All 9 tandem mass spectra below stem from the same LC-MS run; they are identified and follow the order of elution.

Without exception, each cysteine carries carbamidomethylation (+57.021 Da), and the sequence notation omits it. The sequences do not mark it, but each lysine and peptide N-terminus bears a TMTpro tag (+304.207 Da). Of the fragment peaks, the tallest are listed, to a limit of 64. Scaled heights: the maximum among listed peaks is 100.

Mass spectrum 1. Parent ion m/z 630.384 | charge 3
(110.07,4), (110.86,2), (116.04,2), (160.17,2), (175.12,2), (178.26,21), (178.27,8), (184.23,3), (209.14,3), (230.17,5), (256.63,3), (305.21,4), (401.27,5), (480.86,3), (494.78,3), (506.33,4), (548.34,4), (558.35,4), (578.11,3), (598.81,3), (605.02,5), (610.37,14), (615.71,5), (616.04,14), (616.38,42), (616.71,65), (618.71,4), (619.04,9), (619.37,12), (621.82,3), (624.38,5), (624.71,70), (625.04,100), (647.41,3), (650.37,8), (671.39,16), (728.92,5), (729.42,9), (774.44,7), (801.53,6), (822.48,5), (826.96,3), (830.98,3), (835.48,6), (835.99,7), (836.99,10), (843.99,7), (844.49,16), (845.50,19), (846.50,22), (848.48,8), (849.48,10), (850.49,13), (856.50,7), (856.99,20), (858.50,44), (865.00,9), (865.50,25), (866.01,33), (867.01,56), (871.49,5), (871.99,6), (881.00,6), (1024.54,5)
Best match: SRPETGRPRPK
P(correct): 90%
Fragment matches: 801.53 y4 | 401.27 y4^2 | 558.35 y7^2 | 548.34 b2 | 774.44 b4 | 671.39 b9^2 | 624.38 precursor-H2O^3 | 624.71 precursor-NH3^3 | 305.21 tag ion | 625.04 precursor-NH3^3 13C

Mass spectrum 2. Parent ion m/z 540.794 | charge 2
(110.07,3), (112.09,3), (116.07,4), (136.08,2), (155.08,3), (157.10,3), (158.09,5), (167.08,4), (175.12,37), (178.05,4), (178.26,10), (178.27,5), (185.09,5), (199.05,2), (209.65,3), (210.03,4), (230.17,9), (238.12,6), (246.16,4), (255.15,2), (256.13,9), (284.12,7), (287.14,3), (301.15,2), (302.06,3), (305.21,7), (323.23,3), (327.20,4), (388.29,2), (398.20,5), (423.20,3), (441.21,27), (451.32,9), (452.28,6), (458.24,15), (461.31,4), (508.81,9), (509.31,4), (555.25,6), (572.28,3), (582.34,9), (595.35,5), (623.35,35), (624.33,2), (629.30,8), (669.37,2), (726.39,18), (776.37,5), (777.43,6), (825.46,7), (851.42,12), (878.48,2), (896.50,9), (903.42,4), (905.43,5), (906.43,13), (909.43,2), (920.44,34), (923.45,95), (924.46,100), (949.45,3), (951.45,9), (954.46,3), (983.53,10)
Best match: FGNPGER
P(correct): 99%
Fragment matches: 175.12 y1 | 458.24 y4 | 572.28 y5 | 629.30 y6 | 452.28 b1 | 509.31 b2 | 623.35 b3 | 777.43 b5 | 158.09 y1-NH3 | 287.14 y2-NH3 | 441.21 y4-NH3 | 555.25 y5-NH3 | 595.35 a3 | 284.12 int PGE | 112.09 immonium R-NH3 | 305.21 tag ion

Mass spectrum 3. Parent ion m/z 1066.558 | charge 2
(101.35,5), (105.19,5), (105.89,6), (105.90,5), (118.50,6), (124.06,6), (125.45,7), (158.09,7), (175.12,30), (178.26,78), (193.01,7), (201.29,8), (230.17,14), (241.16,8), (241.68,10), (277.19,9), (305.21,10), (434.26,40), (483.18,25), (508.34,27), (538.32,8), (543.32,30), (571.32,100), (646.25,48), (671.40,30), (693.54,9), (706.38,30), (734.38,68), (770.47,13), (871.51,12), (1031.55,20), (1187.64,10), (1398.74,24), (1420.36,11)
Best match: EHYPNGVCTVYGK
P(correct): 99%
Fragment matches: 508.34 y2 | 671.40 y3 | 770.47 y4 | 871.51 y5 | 1031.55 y6 | 1187.64 y8 | 1398.74 y10 | 434.26 b1 | 571.32 b2 | 734.38 b3 | 543.32 a2 | 706.38 a3 | 305.21 tag ion

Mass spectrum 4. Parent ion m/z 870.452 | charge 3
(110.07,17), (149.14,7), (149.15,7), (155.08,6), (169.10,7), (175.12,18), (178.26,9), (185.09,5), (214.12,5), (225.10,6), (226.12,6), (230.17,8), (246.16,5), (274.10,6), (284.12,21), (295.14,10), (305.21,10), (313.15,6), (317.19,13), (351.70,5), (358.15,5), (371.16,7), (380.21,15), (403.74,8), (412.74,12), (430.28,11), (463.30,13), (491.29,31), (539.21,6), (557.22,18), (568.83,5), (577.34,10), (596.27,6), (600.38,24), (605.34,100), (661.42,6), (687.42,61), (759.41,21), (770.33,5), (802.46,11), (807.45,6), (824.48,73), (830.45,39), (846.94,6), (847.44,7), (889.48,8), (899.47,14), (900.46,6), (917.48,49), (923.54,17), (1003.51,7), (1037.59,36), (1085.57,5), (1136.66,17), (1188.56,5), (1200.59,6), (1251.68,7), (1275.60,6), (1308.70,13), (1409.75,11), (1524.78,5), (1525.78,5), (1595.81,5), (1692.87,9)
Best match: WNPGASPADTGDVNVHSGIIAAR
P(correct): 99%
Fragment matches: 175.12 y1 | 246.16 y2 | 317.19 y3 | 430.28 y4 | 600.38 y6 | 687.42 y7 | 824.48 y8 | 412.74 y8^2 | 923.54 y9 | 1037.59 y10 | 1136.66 y11 | 568.83 y11^2 | 1251.68 y12 | 1308.70 y13 | 1409.75 y14 | 1524.78 y15 | 1595.81 y16 | 1692.87 y17 | 846.94 y17^2 | 491.29 b1 | 605.34 b2 | 759.41 b4 | 830.45 b5 | 917.48 b6 | 1085.57 b8 | 1200.59 b9 | 807.45 y8-NH3 | 403.74 y8-H2O^2 | 899.47 b6-H2O | 900.46 b6-NH3 | 463.30 a1 | 577.34 a2 | 802.46 a5 | 889.48 a6 | 155.08 int PG | 169.10 int PA | 185.09 int SP | 214.12 int VN | 225.10 int HS | 226.12 int PGA | 274.10 int DTG | 284.12 int PAD | 313.15 int PGAS | 371.16 int SPAD | 557.22 int PADTGD | 110.07 immonium H | 305.21 tag ion | 847.44 y17^2 13C | 1525.78 y15 13C

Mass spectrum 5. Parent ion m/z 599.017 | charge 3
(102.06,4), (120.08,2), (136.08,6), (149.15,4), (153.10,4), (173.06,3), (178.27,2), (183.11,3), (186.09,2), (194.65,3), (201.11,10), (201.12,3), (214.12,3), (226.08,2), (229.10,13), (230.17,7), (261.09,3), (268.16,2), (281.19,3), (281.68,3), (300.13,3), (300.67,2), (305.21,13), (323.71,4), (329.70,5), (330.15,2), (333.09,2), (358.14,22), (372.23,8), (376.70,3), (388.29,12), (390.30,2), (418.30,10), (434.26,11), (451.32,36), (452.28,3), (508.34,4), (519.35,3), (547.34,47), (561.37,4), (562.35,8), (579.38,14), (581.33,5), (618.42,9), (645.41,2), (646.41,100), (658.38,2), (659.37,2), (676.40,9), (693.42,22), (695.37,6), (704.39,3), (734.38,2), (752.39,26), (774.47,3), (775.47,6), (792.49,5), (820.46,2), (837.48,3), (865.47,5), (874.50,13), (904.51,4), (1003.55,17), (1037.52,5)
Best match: LEVPMEVNQK
P(correct): 99%
Fragment matches: 451.32 y1 | 579.38 y2 | 693.42 y3 | 792.49 y4 | 418.30 b1 | 547.34 b2 | 646.41 b3 | 874.50 b5 | 1003.55 b6 | 561.37 y2-H2O | 562.35 y2-NH3 | 281.68 y2-NH3^2 | 676.40 y3-NH3 | 775.47 y4-NH3 | 904.51 y5-NH3 | 390.30 a1 | 519.35 a2 | 618.42 a3 | 201.11 int PM-CO | 214.12 int VN | 229.10 int PM | 261.09 int ME | 358.14 int PME | 102.06 immonium E | 305.21 tag ion

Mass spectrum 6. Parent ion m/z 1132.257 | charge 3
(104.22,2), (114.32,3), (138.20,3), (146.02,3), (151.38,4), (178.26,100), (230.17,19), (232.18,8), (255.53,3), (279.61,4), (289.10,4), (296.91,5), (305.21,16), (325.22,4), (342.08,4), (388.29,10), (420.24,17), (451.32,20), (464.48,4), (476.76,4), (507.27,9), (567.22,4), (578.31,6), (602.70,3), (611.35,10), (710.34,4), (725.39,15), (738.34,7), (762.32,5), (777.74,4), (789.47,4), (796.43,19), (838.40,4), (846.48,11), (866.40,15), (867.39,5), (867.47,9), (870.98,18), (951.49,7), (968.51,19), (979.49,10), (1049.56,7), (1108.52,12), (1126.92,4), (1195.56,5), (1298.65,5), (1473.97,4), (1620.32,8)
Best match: DSACQLESLKLENCGITAANCK
P(correct): 99%
Fragment matches: 451.32 y1 | 611.35 y2 | 725.39 y3 | 796.43 y4 | 867.47 y5 | 968.51 y6 | 1298.65 y9 | 420.24 b1 | 507.27 b2 | 578.31 b3 | 738.34 b4 | 866.40 b5 | 979.49 b6 | 1108.52 b7 | 1195.56 b8 | 870.98 b10^2 | 951.49 y6-NH3 | 838.40 a5 | 289.10 int CQ | 305.21 tag ion

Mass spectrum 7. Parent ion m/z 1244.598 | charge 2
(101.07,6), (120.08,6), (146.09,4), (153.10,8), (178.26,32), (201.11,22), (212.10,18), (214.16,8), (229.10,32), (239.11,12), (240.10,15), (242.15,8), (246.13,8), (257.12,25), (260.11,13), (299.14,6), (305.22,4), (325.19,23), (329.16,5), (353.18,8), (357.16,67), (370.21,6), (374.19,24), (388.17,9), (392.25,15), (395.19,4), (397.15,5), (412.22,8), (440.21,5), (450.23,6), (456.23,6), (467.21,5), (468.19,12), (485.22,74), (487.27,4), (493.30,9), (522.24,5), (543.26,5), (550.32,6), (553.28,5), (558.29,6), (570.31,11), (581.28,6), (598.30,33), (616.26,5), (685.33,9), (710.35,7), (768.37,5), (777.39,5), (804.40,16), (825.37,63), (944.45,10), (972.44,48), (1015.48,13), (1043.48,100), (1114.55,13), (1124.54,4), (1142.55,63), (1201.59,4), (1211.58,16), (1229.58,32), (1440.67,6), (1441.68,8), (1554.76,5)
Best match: STGCDFAVSPNLMPMQQIST
P(correct): 99%
Fragment matches: 804.40 y7 | 392.25 b1 | 493.30 b2 | 550.32 b3 | 710.35 b4 | 825.37 b5 | 972.44 b6 | 1043.48 b7 | 1142.55 b8 | 1229.58 b9 | 1440.67 b11 | 558.29 y5-H2O | 1124.54 b8-H2O | 1211.58 b9-H2O | 944.45 a6 | 1015.48 a7 | 1114.55 a8 | 1201.59 a9 | 299.14 int SPN | 325.19 int PNL | 357.16 int PMQ | 370.21 int QQI | 388.17 int MQQ | 412.22 int SPNL | 456.23 int PNLM | 485.22 int PMQQ | 553.28 int PNLMP | 598.30 int PMQQI | 685.33 int PMQQIS | 101.07 immonium Q | 120.08 immonium F | 305.22 tag ion | 1441.68 b11 13C

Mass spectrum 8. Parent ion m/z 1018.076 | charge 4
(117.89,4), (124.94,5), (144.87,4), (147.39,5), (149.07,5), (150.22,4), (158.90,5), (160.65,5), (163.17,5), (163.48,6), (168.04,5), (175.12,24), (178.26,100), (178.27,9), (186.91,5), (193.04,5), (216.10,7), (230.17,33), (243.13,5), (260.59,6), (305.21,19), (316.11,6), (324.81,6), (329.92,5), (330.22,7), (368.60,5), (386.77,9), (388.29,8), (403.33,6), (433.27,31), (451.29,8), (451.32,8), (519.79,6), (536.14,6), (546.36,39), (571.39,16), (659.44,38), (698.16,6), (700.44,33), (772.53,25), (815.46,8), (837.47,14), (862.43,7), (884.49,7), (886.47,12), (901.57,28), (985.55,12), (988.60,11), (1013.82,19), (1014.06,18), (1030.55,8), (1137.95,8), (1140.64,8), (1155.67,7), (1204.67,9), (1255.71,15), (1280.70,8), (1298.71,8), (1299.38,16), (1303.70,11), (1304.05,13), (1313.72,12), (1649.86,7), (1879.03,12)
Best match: QLLLESQSQLDEAKSEAQKQSDELALVR
P(correct): 99%
Fragment matches: 175.12 y1 | 571.39 y5 | 700.44 y6 | 815.46 y7 | 1030.55 y9 | 1155.67 y15^2 | 1255.71 y17^2 | 837.47 y17^3 | 433.27 b1 | 546.36 b2 | 659.44 b3 | 772.53 b4 | 901.57 b5 | 988.60 b6 | 1204.67 b16^2 | 884.49 y8-H2O | 1313.72 b9-H2O | 1013.82 precursor-NH3^4 | 216.10 int SQ | 243.13 int LE | 316.11 int DEA | 305.21 tag ion | 1014.06 precursor-NH3^4 13C

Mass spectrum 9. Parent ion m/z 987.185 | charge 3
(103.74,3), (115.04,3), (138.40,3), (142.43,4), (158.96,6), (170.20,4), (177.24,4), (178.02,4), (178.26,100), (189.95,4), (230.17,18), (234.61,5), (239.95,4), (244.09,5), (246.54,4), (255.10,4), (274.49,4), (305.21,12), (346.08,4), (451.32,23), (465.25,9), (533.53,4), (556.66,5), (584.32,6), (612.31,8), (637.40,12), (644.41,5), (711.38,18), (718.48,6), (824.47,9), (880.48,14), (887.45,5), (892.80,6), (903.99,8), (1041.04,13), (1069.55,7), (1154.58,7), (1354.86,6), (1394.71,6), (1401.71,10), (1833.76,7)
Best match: CFVLSQDLAIRDELDGGEWK
P(correct): 90%
Fragment matches: 451.32 y1 | 637.40 y2 | 880.48 y5 | 465.25 b1 | 612.31 b2 | 711.38 b3 | 824.47 b4 | 1154.58 b7 | 584.32 a2 | 244.09 int GGE | 305.21 tag ion

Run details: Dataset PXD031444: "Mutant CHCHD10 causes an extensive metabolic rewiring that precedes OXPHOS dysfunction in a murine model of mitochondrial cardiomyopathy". The specimen is from Mus musculus. Sample details: material: heart. Cleaved with trypsin. Tandem mass spectra were obtained on Orbitrap Fusion Lumos by means of HCD fragmentation.